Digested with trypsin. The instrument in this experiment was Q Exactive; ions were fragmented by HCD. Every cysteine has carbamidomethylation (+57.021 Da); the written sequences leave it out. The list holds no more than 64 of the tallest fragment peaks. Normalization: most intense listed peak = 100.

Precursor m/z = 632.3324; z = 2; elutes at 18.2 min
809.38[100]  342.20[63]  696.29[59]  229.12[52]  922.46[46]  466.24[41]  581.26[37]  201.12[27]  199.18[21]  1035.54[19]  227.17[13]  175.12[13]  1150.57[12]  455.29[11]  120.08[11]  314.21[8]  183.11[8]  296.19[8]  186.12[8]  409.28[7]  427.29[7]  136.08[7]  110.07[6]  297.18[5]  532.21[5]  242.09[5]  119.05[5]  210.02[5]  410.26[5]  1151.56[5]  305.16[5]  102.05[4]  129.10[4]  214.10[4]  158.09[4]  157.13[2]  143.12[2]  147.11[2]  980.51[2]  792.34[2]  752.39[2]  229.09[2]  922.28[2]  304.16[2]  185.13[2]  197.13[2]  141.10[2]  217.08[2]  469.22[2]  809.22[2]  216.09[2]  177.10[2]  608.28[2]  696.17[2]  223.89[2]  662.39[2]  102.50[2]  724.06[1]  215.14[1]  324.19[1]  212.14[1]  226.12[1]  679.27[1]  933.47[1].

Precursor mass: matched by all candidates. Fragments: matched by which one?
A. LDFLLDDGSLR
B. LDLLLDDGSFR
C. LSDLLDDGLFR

LDLLLDDGSFR, candidate B. Matched b and y ions stand at 4 for A, 11 for B and 4 for C.

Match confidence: high
Annotated peaks: {"175.12": "y1", "466.24": "y4", "581.26": "y5", "696.29": "y6", "809.38": "y7", "922.46": "y8", "1035.54": "y9", "1150.57": "y10", "229.12": "b2", "342.20": "b3", "455.29": "b4", "158.09": "y1-NH3", "305.16": "y2-NH3", "679.27": "y6-NH3", "324.19": "b3-H2O", "201.12": "a2", "314.21": "a3", "427.29": "a4", "199.18": "int(LL-CO)", "227.17": "int(LL)", "120.08": "F immonium"}